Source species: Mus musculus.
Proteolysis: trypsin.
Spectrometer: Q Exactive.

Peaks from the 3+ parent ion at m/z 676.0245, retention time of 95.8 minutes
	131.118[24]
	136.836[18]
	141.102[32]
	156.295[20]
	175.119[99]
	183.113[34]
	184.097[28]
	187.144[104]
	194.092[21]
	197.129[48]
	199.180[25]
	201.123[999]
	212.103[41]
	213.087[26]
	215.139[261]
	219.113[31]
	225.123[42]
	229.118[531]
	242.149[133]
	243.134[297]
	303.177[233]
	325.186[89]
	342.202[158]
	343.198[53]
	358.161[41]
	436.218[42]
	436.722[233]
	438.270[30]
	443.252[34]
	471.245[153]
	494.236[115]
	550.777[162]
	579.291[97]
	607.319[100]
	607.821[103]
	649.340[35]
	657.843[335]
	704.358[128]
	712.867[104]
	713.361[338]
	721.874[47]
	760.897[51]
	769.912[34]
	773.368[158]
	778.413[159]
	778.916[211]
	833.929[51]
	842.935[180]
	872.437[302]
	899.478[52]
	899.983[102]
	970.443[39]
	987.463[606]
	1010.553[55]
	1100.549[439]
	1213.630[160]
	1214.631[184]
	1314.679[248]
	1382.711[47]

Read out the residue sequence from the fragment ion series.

Taking the precursor at m/z 676.0245 with its charge of 3+, we get a neutral mass of 2025.052 Da.

y ladder as read from the C-terminus, with water plus a proton (19.018) as the base:
y1 175.119: +156.101 = R
y2 303.177: +128.058 = Q
y4 579.291: +276.114 = possibly E + F
y5 773.368: +194.077 = H(+57.02)
y6 872.437: +99.069 = V
y7 987.463: +115.026 = D
y8 1100.549: +113.086 = L/I
y9 1213.630: +113.081 = L/I
y10 1314.679: +101.049 = T
Last y ion to MH+: 711.38 = an unassigned stretch

The b-ion series, read from the N-terminus, with a start of 1.007 (one proton):
b2 229.118: +228.111 = possibly D + L/I, or E + V, or M + P
b3 342.202: +113.084 = L/I
b4 471.245: +129.043 = E

Given the precursor mass, the b ion at 471.245 and the y ion at 1314.679 break bonds that are 241.14 apart: possibly L/I + Q

These steps get as far as [228.111 Da]LE[241.14 Da]TLLDVH[Carbamidomethyl][276.114 Da]QR, leaving the gaps open. Each L may be isoleucine.

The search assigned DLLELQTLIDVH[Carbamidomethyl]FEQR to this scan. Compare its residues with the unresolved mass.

DL accounts for the 228.111 gap (calc. 228.111).
LQ accounts for the 241.14 gap (calc. 241.143).
FE accounts for the 276.114 gap (calc. 276.111).
Calculated mass 2025.053 Da; observed 2025.052 Da.

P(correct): 90%
Peaks accounted for:
201.123 a2
987.463 y7
229.118 b2
1100.549 y8
713.361 y11-NH3^2+
657.843 y10^2+
872.437 y6
243.134 int LE
215.139 int TL
1314.679 y10
303.177 y2
436.722 y6^2+
778.916 y12^2+ isotope
1214.631 y9 isotope
842.935 y13^2+
550.777 y8^2+
1213.630 y9
778.413 y12^2+
342.202 b3
773.368 y5
471.245 b4
242.149 int LQ
494.236 y7^2+
187.144 int TL-CO
712.867 y11-H2O^2+
607.821 y9^2+ isotope
899.983 y14^2+ isotope
607.319 y9^2+
175.119 y1
579.291 y4
325.186 int LQT-H2O
343.198 int LQT
899.478 y14^2+
833.929 y13-H2O^2+
197.129 int TL-H2O
721.874 y11^2+
225.123 int LE-H2O
970.443 y7-NH3
443.252 a4